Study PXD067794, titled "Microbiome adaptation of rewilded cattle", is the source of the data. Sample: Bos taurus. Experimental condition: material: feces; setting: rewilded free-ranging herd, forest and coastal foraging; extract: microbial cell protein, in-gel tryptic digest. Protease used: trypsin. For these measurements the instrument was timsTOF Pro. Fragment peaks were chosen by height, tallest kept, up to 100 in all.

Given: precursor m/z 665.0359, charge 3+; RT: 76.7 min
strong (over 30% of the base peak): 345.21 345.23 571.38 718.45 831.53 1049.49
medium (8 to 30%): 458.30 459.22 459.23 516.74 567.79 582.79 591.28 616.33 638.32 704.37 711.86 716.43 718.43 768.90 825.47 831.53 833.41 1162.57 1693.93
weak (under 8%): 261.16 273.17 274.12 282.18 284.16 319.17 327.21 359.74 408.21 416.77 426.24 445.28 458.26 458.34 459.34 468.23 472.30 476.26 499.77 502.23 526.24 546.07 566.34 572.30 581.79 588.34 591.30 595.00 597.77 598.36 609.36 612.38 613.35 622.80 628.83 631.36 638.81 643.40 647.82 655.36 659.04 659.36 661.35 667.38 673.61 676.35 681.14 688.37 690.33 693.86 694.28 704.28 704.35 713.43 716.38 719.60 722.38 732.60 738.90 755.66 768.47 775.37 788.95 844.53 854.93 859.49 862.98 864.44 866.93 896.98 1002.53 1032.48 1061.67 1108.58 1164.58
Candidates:
- KTM(+15.99)VDLETDILFLIPTK, 99%
Modifications: oxidation on M3
Formula: C91H153N19O28S
Theoretical neutral mass: 1992.0853 Da
Share of listed intensity explained: 49%
Bonds covered: 10 of 16
Protein: Bile salt-activated lipase (CEL, P30122)
Position in protein: 400-416
Precursor neutral mass: 1992.086 Da
Order taken from the database: K1-V4, T8-D9, P15-K17
Peak annotations: y3 = 345.21, y4 = 458.30, y5 = 571.38, y6 = 718.45, y7 = 831.53, b4 = 476.26, b5 = 591.28, b6 = 704.37, b7 = 833.41, b9 = 1049.49, b10 = 1162.57, b10++ = 581.79, b11++ = 638.32, b12++ = 711.86, b4-NH3 = 459.23, b7-H2O++ = 408.21, b8-NH3++ = 459.22, prec-H2O+++ = 659.04, prec-NH3+++ = 659.36, LF internal = 261.16